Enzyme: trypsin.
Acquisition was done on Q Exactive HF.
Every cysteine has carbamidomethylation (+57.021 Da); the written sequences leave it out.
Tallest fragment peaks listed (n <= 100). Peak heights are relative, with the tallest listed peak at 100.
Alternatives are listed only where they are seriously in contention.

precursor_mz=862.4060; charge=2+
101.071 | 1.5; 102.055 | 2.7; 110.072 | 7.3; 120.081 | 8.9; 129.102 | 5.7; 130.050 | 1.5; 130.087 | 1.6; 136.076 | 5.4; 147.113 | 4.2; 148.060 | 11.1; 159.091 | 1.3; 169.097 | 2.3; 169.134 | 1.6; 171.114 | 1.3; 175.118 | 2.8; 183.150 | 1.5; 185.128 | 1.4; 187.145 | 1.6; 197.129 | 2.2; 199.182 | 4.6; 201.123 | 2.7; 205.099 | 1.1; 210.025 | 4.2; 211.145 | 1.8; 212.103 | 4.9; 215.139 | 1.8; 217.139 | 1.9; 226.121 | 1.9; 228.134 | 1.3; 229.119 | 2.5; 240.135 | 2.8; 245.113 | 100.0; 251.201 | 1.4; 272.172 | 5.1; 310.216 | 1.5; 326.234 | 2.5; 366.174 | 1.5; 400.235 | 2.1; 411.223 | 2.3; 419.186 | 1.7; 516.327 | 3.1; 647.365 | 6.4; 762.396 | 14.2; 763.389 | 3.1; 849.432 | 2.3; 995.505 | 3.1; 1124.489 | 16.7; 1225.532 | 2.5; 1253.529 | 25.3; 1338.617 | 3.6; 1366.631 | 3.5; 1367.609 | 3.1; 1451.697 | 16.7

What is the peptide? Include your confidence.
RVFIMDSCDELIPE (confidence 0.99)

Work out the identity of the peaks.
- y1, 148.060
- y2, 245.113
- b4, 516.327
- b5, 647.365
- b6, 762.396
- b7, 849.432
- b9, 1124.489
- b10, 1253.529
- y1-H2O, 130.050
- a10, 1225.532
- internal-IP-CO, 183.150
- internal-IP, 211.145
- Imm-E, 102.055
- Imm-F, 120.081

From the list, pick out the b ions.
b4, b5, b6, b7, b9 and b10.

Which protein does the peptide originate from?
Heat shock protein HSP 90-beta (Hsp90ab1, P11499), residues 359 to 372.

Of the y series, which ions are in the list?
y1 and y2.